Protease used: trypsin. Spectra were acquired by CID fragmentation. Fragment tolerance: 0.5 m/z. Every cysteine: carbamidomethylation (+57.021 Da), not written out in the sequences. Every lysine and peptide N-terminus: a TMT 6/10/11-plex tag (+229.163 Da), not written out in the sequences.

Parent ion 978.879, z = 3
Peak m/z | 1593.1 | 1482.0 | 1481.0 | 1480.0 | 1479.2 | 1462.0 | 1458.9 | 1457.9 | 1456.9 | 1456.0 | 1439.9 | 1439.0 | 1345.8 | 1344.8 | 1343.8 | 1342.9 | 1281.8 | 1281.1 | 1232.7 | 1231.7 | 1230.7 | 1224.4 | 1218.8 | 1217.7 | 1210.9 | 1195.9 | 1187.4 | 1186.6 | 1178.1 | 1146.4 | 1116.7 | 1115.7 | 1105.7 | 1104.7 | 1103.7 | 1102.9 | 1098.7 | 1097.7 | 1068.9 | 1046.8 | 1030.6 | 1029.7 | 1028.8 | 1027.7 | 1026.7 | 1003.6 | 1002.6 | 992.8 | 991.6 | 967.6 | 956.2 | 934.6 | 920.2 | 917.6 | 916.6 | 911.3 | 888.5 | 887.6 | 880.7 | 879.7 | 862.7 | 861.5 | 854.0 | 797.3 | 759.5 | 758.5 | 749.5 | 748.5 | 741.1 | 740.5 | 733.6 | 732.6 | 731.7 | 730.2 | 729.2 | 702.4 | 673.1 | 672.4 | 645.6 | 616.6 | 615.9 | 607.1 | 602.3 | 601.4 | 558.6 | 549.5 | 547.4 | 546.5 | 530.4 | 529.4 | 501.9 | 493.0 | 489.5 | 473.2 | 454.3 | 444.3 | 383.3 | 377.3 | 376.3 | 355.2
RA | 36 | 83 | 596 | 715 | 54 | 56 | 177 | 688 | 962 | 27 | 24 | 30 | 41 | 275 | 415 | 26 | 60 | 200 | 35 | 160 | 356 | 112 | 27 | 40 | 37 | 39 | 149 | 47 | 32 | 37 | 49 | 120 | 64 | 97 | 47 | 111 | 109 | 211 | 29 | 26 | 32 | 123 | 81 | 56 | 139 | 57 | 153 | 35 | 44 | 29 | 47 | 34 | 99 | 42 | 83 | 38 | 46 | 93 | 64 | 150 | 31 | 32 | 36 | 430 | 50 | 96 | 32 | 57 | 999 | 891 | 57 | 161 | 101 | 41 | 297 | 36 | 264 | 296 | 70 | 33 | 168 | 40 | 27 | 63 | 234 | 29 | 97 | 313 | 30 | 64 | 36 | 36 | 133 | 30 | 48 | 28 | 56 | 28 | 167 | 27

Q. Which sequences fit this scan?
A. GIETGAEDIDILPNGLAFFSVGLK
Confidence: 0.99

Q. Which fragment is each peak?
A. y1 +K = 376.3; y2 +L = 489.5; y3 +G = 546.5; y4 +V = 645.6; y5 +S = 732.6; y6 +F = 879.7; y7 +F = 1026.7; y8 +A = 1097.7; y9 +L = 1210.9; b6 = 758.5; b7 +E = 887.6; b8 +D = 1002.6; b9 +I = 1115.7; b9++ = 558.6; b10 +D = 1230.7; b10++ = 615.9; b11 +I = 1343.8; b11++ = 672.4; b12 +L = 1456.9; b12++ = 729.2; b18++ = 1028.8; y1 isotope = 377.3; y3 isotope = 547.4; y5 isotope = 733.6; b6 isotope = 759.5; y6 isotope = 880.7; b7 isotope = 888.5; b8 isotope = 1003.6; y7 isotope = 1027.7; y8 isotope = 1098.7; b9 isotope = 1116.7; b10 isotope = 1231.7; b11 isotope = 1344.8; b12 isotope = 1457.9

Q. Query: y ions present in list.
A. y1, y2, y3, y4, y5, y6, y7, y8 and y9.